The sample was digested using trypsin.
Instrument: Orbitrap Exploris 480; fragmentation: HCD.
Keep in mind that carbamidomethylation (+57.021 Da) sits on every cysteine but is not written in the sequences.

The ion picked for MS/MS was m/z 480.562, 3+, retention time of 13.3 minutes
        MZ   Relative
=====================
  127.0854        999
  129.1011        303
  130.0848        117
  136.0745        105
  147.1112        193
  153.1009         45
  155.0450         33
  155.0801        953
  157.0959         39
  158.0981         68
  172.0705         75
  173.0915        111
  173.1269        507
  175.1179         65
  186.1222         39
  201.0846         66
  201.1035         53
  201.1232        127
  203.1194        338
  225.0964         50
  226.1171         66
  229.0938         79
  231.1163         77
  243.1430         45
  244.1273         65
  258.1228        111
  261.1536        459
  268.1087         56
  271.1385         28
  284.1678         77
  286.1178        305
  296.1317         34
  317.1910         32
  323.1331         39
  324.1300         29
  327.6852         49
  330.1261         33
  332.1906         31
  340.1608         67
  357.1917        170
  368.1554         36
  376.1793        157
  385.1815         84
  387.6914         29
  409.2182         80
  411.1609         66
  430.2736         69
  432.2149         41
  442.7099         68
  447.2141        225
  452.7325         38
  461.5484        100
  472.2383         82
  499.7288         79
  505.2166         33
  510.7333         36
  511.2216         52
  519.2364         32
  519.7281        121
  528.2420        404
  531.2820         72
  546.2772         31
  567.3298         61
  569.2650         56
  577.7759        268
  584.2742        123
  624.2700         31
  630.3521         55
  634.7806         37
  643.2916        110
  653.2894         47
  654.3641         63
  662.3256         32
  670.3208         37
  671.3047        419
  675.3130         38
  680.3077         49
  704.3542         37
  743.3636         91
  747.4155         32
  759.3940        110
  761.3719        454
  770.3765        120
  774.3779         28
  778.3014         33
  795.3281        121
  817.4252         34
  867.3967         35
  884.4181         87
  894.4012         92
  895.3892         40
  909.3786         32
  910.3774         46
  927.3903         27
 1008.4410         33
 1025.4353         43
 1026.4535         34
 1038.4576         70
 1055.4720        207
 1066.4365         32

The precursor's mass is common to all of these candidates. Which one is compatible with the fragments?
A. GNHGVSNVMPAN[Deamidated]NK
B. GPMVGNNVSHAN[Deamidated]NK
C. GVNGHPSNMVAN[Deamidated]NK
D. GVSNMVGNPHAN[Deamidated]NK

Answer: B

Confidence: firm
Fragment assignments: {"127.09": "a(2)", "129.10": "y(1)-H2O", "130.08": "y(1)-NH3", "147.11": "y(1)", "155.08": "b(2)", "157.10": "internal VG", "172.07": "internal GN", "203.12": "internal MV-CO", "225.10": "internal SH", "231.12": "internal MV", "243.14": "y(2)-H2O", "244.13": "y(2)-NH3", "258.12": "a(3)", "261.15": "y(2)", "268.11": "b(3)-H2O", "271.14": "internal VGN", "286.12": "b(3)", "296.13": "internal SHA", "324.13": "internal HAN[Deamidated]", "376.18": "y(3)", "385.18": "internal VGNN", "411.16": "internal SHAN[Deamidated]", "442.71": "y(8)++", "447.21": "y(4)", "461.55": "y(13)+++", "499.73": "y(9)++", "519.24": "y(10)-H2O++", "519.73": "y(10)-NH3++", "528.24": "y(10)++", "569.27": "y(11)-NH3++", "577.78": "y(11)++", "584.27": "y(5)", "634.78": "y(12)-NH3++", "643.29": "y(12)++", "653.29": "y(6)-H2O", "671.30": "y(6)", "770.38": "y(7)", "867.40": "y(8)-NH3", "884.42": "y(8)", "1038.46": "y(10)-NH3", "1055.47": "y(10)"}